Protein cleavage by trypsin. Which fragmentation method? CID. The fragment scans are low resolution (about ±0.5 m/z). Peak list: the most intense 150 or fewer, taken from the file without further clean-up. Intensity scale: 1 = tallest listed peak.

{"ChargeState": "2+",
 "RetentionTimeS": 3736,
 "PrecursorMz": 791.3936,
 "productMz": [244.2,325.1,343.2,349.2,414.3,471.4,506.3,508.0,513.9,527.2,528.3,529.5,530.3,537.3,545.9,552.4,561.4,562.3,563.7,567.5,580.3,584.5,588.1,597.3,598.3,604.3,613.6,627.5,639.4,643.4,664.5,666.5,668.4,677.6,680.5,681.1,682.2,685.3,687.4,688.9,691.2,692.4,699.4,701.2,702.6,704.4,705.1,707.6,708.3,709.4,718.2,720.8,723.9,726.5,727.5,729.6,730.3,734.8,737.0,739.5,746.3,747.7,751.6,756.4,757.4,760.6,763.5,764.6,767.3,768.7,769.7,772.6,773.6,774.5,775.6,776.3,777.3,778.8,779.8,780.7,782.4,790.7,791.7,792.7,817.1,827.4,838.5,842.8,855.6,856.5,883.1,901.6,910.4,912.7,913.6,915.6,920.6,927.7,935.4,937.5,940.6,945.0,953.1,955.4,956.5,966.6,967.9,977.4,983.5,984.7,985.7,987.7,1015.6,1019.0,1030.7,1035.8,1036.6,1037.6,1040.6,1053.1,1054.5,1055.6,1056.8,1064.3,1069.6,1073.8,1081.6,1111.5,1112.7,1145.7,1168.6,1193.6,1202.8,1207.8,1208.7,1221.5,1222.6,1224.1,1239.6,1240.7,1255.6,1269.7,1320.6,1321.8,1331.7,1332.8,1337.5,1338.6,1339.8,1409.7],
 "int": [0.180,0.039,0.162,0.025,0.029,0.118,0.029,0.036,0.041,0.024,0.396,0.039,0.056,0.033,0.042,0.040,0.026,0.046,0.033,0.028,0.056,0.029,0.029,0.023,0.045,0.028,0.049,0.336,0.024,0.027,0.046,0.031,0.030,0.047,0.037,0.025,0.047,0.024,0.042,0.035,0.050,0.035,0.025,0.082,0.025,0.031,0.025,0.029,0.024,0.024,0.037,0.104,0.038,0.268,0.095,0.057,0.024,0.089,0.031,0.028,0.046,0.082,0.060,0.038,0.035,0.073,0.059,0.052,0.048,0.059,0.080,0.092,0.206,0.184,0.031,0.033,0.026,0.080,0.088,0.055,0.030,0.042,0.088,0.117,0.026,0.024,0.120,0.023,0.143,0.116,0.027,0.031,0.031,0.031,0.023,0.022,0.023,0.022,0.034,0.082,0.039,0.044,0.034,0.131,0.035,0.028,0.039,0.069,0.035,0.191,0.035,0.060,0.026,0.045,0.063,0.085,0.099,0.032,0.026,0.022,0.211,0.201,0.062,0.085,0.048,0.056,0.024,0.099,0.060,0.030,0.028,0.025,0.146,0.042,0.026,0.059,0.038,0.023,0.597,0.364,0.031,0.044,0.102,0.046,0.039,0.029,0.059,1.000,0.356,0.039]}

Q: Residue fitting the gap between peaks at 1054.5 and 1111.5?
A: The gap amounts to 57.0; the matching residue is glycine (G) at residue mass 57.0.

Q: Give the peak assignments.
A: [(244.2, "y2 +PK"), (343.2, "y3 +V"), (414.3, "y4 +A"), (471.4, "y5 +G"), (528.3, "y6 +G"), (627.5, "y7 +V"), (726.5, "y8 +V"), (855.6, "y9 +E"), (984.7, "y10 +E"), (1202.8, "y12 +FA"), (1331.7, "y13 +E"), (527.2, "b4"), (598.3, "b5 +A"), (955.4, "b8 +EEV"), (1054.5, "b9 +V"), (1111.5, "b10 +G"), (1168.6, "b11 +G"), (1239.6, "b12 +A"), (1338.6, "b13 +V"), (580.3, "b5-H2O"), (937.5, "b8-H2O"), (1036.6, "b9-H2O"), (1221.5, "b12-H2O"), (1320.6, "b13-H2O"), (699.4, "a6"), (838.5, "y9-NH3 or b7-H2O"), (529.5, "y6 isotope"), (956.5, "b8 isotope"), (985.7, "y10 isotope"), (1222.6, "b12-H2O isotope"), (1240.7, "b12 isotope"), (1332.8, "y13 isotope"), (1339.8, "b13 isotope")]

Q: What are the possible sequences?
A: SYEFAEEVVGGAVPK
Reliability: 99%
Lower-ranked matches: none in contention

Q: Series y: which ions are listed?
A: y2, y3, y4, y5, y6, y7, y8, y9, y10, y12 and y13.

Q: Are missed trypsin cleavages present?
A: Count: 0.

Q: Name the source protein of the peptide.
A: Elongation factor G (SAMN02745229_02341, A0A1M5ZJ88, Butyrivibrio fibrisolvens), residues 515 to 529.

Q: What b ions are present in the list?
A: b4, b5, b8, b9, b10, b11, b12 and b13.